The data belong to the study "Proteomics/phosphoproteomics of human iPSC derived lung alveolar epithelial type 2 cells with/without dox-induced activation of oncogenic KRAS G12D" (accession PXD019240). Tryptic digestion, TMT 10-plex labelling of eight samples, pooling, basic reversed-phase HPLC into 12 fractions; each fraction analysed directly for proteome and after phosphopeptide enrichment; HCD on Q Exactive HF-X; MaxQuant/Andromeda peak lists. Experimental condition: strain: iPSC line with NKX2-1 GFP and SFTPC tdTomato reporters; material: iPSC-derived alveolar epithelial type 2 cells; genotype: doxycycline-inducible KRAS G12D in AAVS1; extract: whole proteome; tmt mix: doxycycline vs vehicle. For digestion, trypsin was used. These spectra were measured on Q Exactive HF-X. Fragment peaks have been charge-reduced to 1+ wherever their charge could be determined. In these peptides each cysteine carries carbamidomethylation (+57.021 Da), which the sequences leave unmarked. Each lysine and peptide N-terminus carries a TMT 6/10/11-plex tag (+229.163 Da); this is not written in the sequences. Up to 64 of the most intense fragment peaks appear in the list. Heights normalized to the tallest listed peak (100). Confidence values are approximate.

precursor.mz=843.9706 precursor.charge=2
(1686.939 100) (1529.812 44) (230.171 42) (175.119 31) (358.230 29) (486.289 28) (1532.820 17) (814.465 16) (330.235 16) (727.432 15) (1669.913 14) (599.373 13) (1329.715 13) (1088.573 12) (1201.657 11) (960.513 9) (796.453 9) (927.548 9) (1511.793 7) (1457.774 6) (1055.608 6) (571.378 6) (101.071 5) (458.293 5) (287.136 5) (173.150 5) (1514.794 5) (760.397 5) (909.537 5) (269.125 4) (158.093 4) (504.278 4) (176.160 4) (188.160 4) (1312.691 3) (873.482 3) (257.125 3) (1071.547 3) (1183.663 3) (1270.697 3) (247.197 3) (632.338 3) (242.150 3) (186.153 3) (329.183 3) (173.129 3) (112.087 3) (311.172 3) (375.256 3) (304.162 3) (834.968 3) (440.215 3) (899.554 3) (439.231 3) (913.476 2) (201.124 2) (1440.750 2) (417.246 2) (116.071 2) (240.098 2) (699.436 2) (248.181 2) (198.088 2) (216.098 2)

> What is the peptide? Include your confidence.
QQIQSIQQSIER
Estimated confidence: 99%

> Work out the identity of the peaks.
parent (1686.939), cleaved tag (230.171), y1 (175.119), b1 (358.230), b2 (486.289), b5 (814.465), a1 (330.235), b4 (727.432), b3 (599.373), y11 (1329.715), y9 (1088.573), y10 (1201.657), y8 (960.513), b5-H2O (796.453), b6 (927.548), b7 (1055.608), a3 (571.378), imm Q (101.071), a2 (458.293), y2-NH3 (287.136), y6 (760.397), b6-H2O (909.537), y1-NH3 (158.093), y4 (504.278), y11-NH3 (1312.691), y7 (873.482), internal QQ (257.125), y9-NH3 (1071.547), b8 (1183.663), b9 (1270.697), y5 (632.338), internal QI (242.150), internal IQS (329.183), internal SI-CO (173.129), imm R-NH3 (112.087), internal IQS-H2O (311.172), y2 (304.162), parent-H2O++ (834.968), a6 (899.554), internal SI (201.124), y3 (417.246), a4 (699.436), internal QS-H2O (198.088), internal QS (216.098)

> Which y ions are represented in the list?
y1, y2, y3, y4, y5, y6, y7, y8, y9, y10 and y11.

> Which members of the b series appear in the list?
b1, b2, b3, b4, b5, b6, b7, b8 and b9.

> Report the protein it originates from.
NHP2-like protein 1 (SNU13, P55769), residues 114 to 125.

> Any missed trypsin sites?
No.